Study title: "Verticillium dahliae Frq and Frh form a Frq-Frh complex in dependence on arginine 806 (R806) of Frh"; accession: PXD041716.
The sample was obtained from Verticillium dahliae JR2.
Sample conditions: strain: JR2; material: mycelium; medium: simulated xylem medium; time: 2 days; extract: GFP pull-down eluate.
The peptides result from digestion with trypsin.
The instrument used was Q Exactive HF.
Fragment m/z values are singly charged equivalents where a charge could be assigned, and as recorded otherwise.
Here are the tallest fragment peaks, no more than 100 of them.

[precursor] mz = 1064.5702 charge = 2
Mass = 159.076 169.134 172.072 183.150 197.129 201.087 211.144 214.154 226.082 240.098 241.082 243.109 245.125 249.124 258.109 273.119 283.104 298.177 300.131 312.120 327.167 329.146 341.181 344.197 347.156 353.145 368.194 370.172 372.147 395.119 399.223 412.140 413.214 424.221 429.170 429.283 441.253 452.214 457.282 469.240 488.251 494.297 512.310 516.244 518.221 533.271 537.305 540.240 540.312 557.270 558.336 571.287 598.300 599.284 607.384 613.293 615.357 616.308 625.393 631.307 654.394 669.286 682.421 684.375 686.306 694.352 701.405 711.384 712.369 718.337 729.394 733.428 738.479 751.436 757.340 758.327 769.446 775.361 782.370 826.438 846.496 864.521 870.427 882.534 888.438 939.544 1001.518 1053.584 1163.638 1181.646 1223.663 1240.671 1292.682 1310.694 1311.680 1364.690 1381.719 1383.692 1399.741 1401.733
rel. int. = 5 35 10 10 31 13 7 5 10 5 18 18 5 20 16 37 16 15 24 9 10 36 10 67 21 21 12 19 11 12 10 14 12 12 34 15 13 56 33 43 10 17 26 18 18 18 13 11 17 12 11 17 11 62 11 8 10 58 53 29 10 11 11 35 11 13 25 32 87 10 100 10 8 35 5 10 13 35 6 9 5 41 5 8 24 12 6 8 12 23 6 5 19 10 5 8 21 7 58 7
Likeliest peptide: TGNPVFLPISTLLGSIGNQEA
Confidence in the match: 99%
Calculated monoisotopic mass: 2127.1212 Da | Precursor mass error: +2.2 ppm | Bond coverage: 14 of 20 | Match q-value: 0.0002 | Precursor neutral mass: 2127.126 Da | Termini: one end was not made by the enzyme | Order not fixed by the main ion series: T1-G2, I9-T11, G17-N18, Q19-A21
Peaks accounted for: 159.076 = b2; 169.134 = internal-PV-28; 172.072 = internal-GN; 183.150 = internal-LP-28; 197.129 = internal-PV; 201.087 = y2-18; 211.144 = internal-LP; 240.098 = internal-QE-18; 243.109 = internal-NQ; 245.125 = a3; 258.109 = internal-QE; 273.119 = b3; 298.177 = internal-PIS; 300.131 = internal-GNQ; 329.146 = y3-18; 344.197 = internal-PVF; 347.156 = y3; 353.145 = b4-17; 368.194 = internal-GNPV; 370.172 = b4; 399.223 = internal-PIST; 413.214 = internal-IGNQ; 429.170 = internal-GNQE; 452.214 = b5-17; 457.282 = internal-PVFL; 469.240 = b5; 512.310 = internal-PISTL; 518.221 = y5; 598.300 = b6-18; 599.284 = b6-17; 613.293 = y6-18; 616.308 = b6; 625.393 = internal-PISTLL; 631.307 = y6; 711.384 = b7-18; 712.369 = b7-17; 718.337 = y7; 729.394 = b7; 757.340 = y8-18; 758.327 = y8-17; 775.361 = y8; 826.438 = b8; 870.427 = y9-18; 888.438 = y9; 1001.518 = y10; 1223.663 = b12-17; 1381.719 = y14-18; 1399.741 = y14